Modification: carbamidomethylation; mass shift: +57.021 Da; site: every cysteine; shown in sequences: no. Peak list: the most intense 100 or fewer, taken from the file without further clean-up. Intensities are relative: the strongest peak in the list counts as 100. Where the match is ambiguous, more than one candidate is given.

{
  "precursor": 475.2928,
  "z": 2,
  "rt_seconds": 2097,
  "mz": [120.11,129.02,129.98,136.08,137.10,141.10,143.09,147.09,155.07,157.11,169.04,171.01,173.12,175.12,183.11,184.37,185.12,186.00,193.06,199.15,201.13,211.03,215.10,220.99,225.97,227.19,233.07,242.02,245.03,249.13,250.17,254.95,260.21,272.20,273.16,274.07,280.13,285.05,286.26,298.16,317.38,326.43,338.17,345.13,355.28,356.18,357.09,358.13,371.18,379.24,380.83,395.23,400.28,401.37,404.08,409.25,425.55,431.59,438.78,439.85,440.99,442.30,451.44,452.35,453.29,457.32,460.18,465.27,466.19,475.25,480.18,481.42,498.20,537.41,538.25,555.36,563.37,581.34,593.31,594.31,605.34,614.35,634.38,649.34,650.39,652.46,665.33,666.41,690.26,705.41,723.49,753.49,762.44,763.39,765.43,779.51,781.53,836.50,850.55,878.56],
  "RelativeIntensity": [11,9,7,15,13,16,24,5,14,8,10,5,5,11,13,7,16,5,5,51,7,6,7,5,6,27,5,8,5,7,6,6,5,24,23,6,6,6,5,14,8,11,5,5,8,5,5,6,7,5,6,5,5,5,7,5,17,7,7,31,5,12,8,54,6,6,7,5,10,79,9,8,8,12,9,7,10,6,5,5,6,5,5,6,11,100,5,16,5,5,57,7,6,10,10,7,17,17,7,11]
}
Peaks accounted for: 155.07 (y1), 355.28 (y3), 452.35 (y4), 581.34 (y5), 652.46 (y6), 723.49 (y7), 836.50 (y8), 227.19 (b2), 298.16 (b3), 498.20 (b5), 563.37 (y5-H2O), 634.38 (y6-H2O), 705.41 (y7-H2O), 280.13 (b3-H2O), 480.18 (b5-H2O), 199.15 (a2), 466.19 (prec-H2O++), 453.29 (y4 isotope)
Putative peptide: LLAAEPLSK(+8) [0.99]
PTMs: a heavy SILAC label on K9 | Elemental formula: C37[13C]6H76N8[15N]2O13 | Precursor mass error: -2.6 ppm | Explained intensity: 35% | Bonds covered: 7 of 8 | Order not shown by the fragments: L7-S8

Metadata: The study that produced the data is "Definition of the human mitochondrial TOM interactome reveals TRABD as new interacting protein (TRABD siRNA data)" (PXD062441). Biological source: Homo sapiens. Recorded for this sample: strain: HEK293 Flp-In T-REx; material: whole cell lysate; medium: SILAC DMEM high glucose with 10% dialyzed FBS; time: 72 h after siRNA transfection; silac mix: TRABD siRNA versus non-targeting siRNA. Proteolytic enzyme: trypsin. The instrument was Orbitrap Ascend, and the fragmentation method was HCD. MS2 resolution: low (0.5 m/z tolerance).